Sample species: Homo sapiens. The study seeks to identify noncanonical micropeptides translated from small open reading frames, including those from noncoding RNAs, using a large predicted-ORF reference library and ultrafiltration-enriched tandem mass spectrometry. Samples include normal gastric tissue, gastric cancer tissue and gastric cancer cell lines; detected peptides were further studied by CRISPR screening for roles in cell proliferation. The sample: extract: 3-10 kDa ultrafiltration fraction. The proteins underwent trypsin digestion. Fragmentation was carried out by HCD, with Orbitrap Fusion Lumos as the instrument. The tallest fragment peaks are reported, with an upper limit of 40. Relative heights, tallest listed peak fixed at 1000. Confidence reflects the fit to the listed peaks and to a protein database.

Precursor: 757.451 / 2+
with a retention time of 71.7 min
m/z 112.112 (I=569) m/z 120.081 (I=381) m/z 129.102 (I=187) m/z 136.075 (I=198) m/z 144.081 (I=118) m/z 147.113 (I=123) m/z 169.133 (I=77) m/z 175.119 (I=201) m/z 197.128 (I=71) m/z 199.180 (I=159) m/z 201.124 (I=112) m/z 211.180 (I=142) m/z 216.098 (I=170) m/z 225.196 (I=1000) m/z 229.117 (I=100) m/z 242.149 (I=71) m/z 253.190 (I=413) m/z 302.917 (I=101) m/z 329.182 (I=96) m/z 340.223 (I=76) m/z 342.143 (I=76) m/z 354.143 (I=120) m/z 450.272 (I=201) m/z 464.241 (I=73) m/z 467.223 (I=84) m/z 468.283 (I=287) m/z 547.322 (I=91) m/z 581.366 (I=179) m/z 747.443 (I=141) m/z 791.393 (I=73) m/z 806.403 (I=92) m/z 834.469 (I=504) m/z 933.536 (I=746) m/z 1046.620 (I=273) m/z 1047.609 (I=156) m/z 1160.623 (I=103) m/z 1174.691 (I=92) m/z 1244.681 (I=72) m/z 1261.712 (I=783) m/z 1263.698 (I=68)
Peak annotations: 175.12: y1 +R; 547.32: y5; 747.44: y7 +SI; 834.47: y8 +S; 933.54: y9 +V; 1046.62: y10 +I; 1261.71: y12 +SQ; 253.19: b2 +[Delta:H(2)C(2)]-LI; 340.22: b3 +S; 468.28: b4 +Q; 581.37: b5 +I; 1244.68: y12-NH3; 450.27: b4-H2O; 112.11: a1; 225.20: a2; 201.12: int. IS; 216.10: int. SQ; 242.15: int. QI; 329.18: int. ISQ
Proposed sequence: [Delta:H(2)C(2)]-LISQIVSSITASLR
Probability: 0.75
Close rivals: something unlisted (0.25)
Neutral mass: 1512.887 Da